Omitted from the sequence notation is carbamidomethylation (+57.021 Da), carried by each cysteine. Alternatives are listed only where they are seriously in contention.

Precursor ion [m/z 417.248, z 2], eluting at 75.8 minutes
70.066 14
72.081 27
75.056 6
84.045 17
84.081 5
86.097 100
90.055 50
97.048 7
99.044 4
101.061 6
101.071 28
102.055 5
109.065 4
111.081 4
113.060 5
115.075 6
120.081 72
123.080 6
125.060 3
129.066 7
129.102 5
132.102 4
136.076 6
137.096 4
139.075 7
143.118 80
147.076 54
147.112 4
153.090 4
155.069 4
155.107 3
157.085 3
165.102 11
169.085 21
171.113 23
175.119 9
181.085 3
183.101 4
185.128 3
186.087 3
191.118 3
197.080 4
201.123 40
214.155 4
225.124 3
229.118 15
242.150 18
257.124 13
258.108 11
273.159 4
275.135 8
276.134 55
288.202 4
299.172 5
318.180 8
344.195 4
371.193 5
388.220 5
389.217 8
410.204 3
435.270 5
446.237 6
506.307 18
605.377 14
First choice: DLVAFIR, high
Modified residues: none | Chemical formula: C39H64N10O10 | Bond coverage: 5 of 6 | Taxon: Giardia intestinalis | Precursor neutral mass: 832.481 Da
Assigned peaks:
70.066 14 ?
72.081 27 Imm-V
75.056 6 ?
84.045 17 ?
84.081 5 ?
86.097 100 Imm-L/I
90.055 50 ?
97.048 7 ?
99.044 4 ?
101.061 6 ?
101.071 28 ?
102.055 5 ?
109.065 4 ?
111.081 4 ?
113.060 5 ?
115.075 6 ?
120.081 72 Imm-F
123.080 6 ?
125.060 3 ?
129.066 7 ?
129.102 5 ?
132.102 4 ?
136.076 6 ?
137.096 4 ?
139.075 7 ?
143.118 80 ?
147.076 54 ?
147.112 4 ?
153.090 4 ?
155.069 4 ?
155.107 3 ?
157.085 3 ?
165.102 11 ?
169.085 21 ?
171.113 23 ?
175.119 9 y1+
181.085 3 ?
183.101 4 ?
185.128 3 ?
186.087 3 ?
191.118 3 ?
197.080 4 ?
201.123 40 a2+
214.155 4 ?
225.124 3 ?
229.118 15 b2+
242.150 18 ?
257.124 13 ?
258.108 11 ?
273.159 4 ?
275.135 8 ?
276.134 55 ?
288.202 4 y2+
299.172 5 ?
318.180 8 int. VAF
344.195 4 ?
371.193 5 ?
388.220 5 ?
389.217 8 ?
410.204 3 ?
435.270 5 y3+
446.237 6 ?
506.307 18 y4+
605.377 14 y5+

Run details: Sample: Giardia lamblia ATCC 50803. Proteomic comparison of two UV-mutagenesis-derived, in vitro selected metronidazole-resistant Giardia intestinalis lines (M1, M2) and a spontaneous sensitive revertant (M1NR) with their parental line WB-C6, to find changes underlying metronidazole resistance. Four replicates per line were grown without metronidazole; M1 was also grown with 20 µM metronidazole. Sample details: material: trophozoite cells; medium: TYI-S-33; strain: WB-C6; genotype: parental, metronidazole sensitive. The proteins had been digested by trypsin. Fragmentation was carried out by HCD, with Q Exactive Plus as the instrument.